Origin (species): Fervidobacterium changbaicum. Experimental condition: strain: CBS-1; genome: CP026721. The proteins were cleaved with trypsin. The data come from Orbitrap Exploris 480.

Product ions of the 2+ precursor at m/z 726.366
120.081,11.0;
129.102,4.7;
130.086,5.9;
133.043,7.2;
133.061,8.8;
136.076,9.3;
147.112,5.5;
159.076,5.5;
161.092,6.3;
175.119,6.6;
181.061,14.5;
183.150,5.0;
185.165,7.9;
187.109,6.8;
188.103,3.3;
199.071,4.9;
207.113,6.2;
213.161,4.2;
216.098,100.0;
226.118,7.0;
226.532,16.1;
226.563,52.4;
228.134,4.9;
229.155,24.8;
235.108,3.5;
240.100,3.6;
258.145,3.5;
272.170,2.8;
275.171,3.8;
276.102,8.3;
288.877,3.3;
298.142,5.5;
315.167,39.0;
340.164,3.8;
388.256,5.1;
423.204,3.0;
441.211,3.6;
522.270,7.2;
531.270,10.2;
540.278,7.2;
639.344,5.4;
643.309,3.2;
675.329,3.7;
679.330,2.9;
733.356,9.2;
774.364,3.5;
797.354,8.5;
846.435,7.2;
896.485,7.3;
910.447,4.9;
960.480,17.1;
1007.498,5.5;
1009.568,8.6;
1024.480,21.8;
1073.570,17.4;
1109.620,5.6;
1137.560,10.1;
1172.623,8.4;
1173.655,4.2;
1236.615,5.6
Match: SQVINLM(+15.99)M(+15.99)DLQK, probability 99%
Molecular formula: C60H106N16O21S2
Calculated mass: 1450.7160 Da
Explained intensity: 46%
Bond coverage: 8 of 11
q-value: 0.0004
Protein: Peptide ABC transporter ATP-binding protein (CBS1_10015, A0ABX5QU85)
Species: Fervidobacterium changbaicum
Neutral mass: 1450.717 Da
Residues whose order the peaks leave open: S1-Q2, M7-D9
Explained peaks: b(2)+ 216.098 | b(3)+ 315.167 | y(8)+ 1024.480 | y(9)-CH4SO+ 1073.570 | y(8)-CH4SO+ 960.480 | y(9)+ 1137.560 | y(6)-CH4SO+ 733.356 | y(6)+ 797.354 | y(7)-CH4SO+ 846.435 | y(1)-NH3+ 130.086 | y(1)+ 147.112 | b(3)-NH3+ 298.142 | y(3)+ 388.256 | y(7)+ 910.447 | b(2)-NH3+ 199.071 | y(1)-H2O+ 129.102 | y(2)+ 275.171 | y(2)-NH3+ 258.145 | a(2)+ 188.103